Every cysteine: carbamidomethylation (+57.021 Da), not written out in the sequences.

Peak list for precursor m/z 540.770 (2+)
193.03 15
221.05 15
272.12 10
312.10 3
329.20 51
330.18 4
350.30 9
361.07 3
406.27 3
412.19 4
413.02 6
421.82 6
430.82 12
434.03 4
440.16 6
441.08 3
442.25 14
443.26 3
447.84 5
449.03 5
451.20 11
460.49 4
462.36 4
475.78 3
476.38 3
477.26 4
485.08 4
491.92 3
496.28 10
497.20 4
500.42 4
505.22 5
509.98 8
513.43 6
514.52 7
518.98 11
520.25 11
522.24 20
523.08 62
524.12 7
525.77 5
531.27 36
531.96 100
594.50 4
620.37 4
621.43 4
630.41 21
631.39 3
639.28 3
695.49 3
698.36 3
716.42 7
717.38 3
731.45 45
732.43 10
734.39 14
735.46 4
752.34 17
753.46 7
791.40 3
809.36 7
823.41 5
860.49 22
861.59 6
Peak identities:
329.20  y3
442.25  y4
630.41  y6
731.45  y7
860.49  y8
430.82  y8++
221.05  b2
350.30  b3
451.20  b4
639.28  b6
752.34  b7
809.36  b8
520.25  b5-H2O
734.39  b7-H2O
791.40  b8-H2O
193.03  a2
272.12  y2 or y5++
531.96  p-H2O++
443.26  y4 isotope
631.39  y6 isotope
732.43  y7 isotope
735.46  b7-H2O isotope
753.46  b7 isotope
861.59  y8 isotope
Ranking:
* GYETSTLGPR (very strong, 99%)
Intensity explained: 58%
Cleavages seen: 6 of 9
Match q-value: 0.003
Order not shown by the fragments: G1-Y2, S5-T6, P9-R10

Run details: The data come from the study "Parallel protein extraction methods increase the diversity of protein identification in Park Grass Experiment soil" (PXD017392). Conditions of this sample: organism: uncultivated soil bacteria; material: soil (bacterial protein); setting: grassland soil, untreated control area, 5-10 cm depth. The protease used was trypsin. Instrument used: LTQ Orbitrap. Fragment tolerance: 0.5 m/z.